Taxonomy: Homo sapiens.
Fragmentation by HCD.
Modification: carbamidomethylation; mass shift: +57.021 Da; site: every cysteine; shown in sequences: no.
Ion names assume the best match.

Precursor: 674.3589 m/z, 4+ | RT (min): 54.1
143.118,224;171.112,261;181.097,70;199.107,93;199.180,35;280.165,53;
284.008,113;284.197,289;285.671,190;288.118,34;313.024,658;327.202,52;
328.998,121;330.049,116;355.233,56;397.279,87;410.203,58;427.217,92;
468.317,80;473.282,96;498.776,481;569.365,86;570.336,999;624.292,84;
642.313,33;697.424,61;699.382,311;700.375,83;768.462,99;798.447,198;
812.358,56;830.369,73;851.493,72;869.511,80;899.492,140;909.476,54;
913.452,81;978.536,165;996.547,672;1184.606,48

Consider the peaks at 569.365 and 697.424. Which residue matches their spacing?
The gap amounts to 128.059; the matching residue is glutamine (Q) at residue mass 128.059.

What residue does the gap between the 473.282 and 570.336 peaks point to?
The separation is 97.054, consistent with proline (P) at residue mass 97.053.

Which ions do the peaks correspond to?
y4	473.282
y5	570.336
y5^2+	285.671
y6	699.382
y7	798.447
y8	899.492
y9	996.547
y9^2+	498.776
y11	1184.606
y18^2+	913.452
b2	171.112
b3	284.197
b4	397.279
b5	468.317
b6	569.365
b7	697.424
b8	768.462
b9	869.511
y9-H2O	978.536
b9-H2O	851.493
a2	143.118
TP-H2O internal	181.097
TP internal	199.107
GTE internal	288.118
PTVE internal	427.217

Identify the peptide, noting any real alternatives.
* AVLLATQATPSGLGTEGMPTVEPGLQR, 99%

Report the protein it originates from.
Putative RNA-binding protein 15B (RBM15B, Q8NDT2), residues 792 to 818.